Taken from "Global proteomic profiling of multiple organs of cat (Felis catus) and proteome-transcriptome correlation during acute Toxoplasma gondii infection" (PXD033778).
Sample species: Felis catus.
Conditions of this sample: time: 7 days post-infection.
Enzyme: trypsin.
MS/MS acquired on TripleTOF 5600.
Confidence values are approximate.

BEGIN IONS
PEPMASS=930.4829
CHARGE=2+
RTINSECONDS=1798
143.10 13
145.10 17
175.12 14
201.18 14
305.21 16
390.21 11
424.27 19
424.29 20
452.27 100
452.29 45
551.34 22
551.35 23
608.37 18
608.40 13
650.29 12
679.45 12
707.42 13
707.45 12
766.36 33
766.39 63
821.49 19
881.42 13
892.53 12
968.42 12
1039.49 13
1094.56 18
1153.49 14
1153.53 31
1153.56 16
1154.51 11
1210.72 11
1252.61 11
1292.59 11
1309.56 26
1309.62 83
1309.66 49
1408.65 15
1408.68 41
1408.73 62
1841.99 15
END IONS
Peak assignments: 175.12 -> y1, 390.21 -> y4, 766.39 -> y7, 881.42 -> y8, 1039.49 -> y10, 1153.53 -> y11, 1252.61 -> y12, 1309.62 -> y13, 1408.68 -> y14, 452.29 -> b1, 551.35 -> b2, 608.37 -> b3, 707.45 -> b4, 821.49 -> b5, 892.53 -> b6, 1094.56 -> b8, 650.29 -> y6-NH3, 1292.59 -> y13-NH3, 424.29 -> a1, 679.45 -> a4, 305.21 -> cleaved tag
Putative peptide: [iTRAQ8plex]-FVGVNASDVNYSAGR
Probability correct: 99%
Modifications: an iTRAQ 8-plex tag on the N-terminus | Elemental formula: C74[13C]7H126N23[15N]O26 | Share of listed intensity explained: 51% | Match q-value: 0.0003 | Organism: Felis catus | Precursor neutral mass: 1858.951 Da